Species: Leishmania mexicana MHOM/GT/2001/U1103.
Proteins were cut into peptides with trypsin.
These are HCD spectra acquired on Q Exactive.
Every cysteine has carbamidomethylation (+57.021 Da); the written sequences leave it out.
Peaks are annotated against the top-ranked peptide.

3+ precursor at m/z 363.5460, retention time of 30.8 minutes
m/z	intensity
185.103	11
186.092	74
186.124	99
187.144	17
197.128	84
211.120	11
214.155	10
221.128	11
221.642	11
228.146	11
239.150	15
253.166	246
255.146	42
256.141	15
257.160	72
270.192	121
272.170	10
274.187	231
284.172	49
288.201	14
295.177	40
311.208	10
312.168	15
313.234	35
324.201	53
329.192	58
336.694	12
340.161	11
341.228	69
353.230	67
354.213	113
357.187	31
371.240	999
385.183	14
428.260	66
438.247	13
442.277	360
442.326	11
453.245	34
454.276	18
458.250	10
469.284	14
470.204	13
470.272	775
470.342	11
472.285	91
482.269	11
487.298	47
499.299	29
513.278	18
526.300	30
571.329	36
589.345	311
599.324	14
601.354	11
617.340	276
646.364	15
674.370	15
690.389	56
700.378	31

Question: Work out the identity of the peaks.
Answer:
mz,ion
274.187,y(2)
371.240,y(3)
186.124,y(3)(2+)
472.285,y(4)
270.192,b(2)
341.228,b(3)
470.272,b(4)
617.340,b(5)
257.160,y(2)-17
353.230,y(3)-18
354.213,y(3)-17
454.276,y(4)-18
253.166,b(2)-17
324.201,b(3)-17
453.245,b(4)-17
599.324,b(5)-18
700.378,b(6)-18
313.234,a(3)
442.277,a(4)
589.345,a(5)
197.128,internal PV
228.146,internal RA
357.187,internal RAE

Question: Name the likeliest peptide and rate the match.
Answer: IRAEFTPVR (0.99)